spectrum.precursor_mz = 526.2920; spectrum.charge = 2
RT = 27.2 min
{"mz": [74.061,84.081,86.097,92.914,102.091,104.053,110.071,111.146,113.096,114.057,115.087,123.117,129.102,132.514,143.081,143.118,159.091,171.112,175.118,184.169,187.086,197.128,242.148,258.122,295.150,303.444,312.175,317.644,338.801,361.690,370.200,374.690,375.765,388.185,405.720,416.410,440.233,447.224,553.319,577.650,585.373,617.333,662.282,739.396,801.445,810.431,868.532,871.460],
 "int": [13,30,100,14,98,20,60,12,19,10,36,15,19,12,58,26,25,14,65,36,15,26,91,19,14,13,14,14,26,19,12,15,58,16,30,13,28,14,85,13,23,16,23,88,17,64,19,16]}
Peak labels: [(86.097, "immonium L/I"), (242.148, "b_3"), (739.396, "y_5"), (553.319, "y_4"), (175.118, "y_1"), (810.431, "y_6"), (110.071, "immonium H"), (143.081, "b_2"), (115.087, "a_2"), (405.720, "y_6^2"), (440.233, "y_3"), (143.118, "AV-CO internal"), (159.091, "immonium W"), (258.122, "AW internal"), (361.690, "y_5-NH3^2"), (295.150, "y_2-NH3"), (312.175, "y_2"), (171.112, "AV internal"), (370.200, "y_5^2")]
Proposed peptide: AAVAWIQHR (secure)
Modifications: none
Formula: C48H74N16O11
Explained intensity: 57%
Bonds covered: 7 of 8
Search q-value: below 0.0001
Taxon: Nitrospira moscoviensis

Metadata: The sample analysed here came from Nitrospira moscoviensis. Recorded for this sample: run type: fraction series; strain: M-1; genome: NZ_CP011801.1; material: cells; medium: NOB mineral salts medium with nitrite; setting: membrane bioreactor, steady state; extract: soluble protein fraction, high pH reversed-phase fractionated; fraction: high pH fraction 6. Digestion of the proteins employed trypsin. The experiment used Q Exactive as its mass spectrometer.